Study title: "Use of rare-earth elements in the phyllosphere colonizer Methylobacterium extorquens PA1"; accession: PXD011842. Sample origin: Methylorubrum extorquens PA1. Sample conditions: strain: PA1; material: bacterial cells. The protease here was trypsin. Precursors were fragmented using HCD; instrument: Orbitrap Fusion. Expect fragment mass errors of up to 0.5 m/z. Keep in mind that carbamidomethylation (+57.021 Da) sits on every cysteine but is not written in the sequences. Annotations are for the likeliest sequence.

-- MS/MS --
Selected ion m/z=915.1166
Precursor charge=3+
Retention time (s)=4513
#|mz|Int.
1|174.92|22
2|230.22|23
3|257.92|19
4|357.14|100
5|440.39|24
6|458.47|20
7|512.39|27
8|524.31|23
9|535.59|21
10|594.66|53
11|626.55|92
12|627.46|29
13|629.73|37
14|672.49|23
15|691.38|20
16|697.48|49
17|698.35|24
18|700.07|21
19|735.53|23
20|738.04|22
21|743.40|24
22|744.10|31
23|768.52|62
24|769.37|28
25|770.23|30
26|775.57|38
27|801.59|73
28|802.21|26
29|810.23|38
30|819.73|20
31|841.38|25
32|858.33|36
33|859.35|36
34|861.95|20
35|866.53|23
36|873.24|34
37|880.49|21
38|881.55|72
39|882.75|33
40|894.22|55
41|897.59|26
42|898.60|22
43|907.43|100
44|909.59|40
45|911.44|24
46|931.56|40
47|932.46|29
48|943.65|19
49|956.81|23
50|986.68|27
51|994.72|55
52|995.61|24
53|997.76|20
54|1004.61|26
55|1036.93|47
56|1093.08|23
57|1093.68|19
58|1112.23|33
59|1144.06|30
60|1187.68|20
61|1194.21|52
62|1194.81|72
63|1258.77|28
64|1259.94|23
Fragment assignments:
m/z 440.39: y4
m/z 697.48: y7 +AGE
m/z 768.52: y8 +A
m/z 881.55: y9 +L
m/z 994.72: y10 +L
m/z 1194.81: y12 +SL
m/z 700.07: y14^2+ +M[Oxidation]G
m/z 743.40: y15^2+ +S
m/z 907.43: y19^2+
m/z 956.81: y20^2+ +V
m/z 1036.93: y21^2+ +C
m/z 1093.08: y22^2+ +L
m/z 1194.21: y24^2+ +TT
m/z 861.95: y26^3+ +PV
m/z 357.14: b3 +CPV
m/z 458.47: b4 +T
m/z 672.49: b6 +TL
m/z 931.56: b8 +CV
m/z 1187.68: b11 +GQA
m/z 1258.77: b12 +A
m/z 775.57: b15^2+ +SM[Oxidation]G
m/z 738.04: b14-18^2+
m/z 810.23: b16-18^2+
m/z 866.53: b17-18^2+
m/z 230.22: a2
m/z 626.55: y13^2+ or y6
m/z 909.59: parent-18^3+
m/z 698.35: y7 13C
m/z 769.37: y8 13C
m/z 882.75: y9 13C
m/z 932.46: b8 13C
m/z 995.61: y10 13C
m/z 1259.94: b12 13C
Ranking:
  CPVTTLCVGQAASM[Oxidation]GSLLLAAGEAGHR: 0.99
Formula: C113H191N35O38S3
Theoretical neutral mass: 2742.3251 Da
Mass error: +1.0 ppm
Cleavages seen: 16 of 26
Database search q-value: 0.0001
Protein match: ATP-dependent Clp protease proteolytic subunit (clpP, A9W5F5)
Location: 95-121
Species: Methylorubrum extorquens
Observed mass: 2742.328 Da
Order not shown by the fragments: P2-V3, G9-A11, M14-G15, S16-L17, A21-E23, A24-R27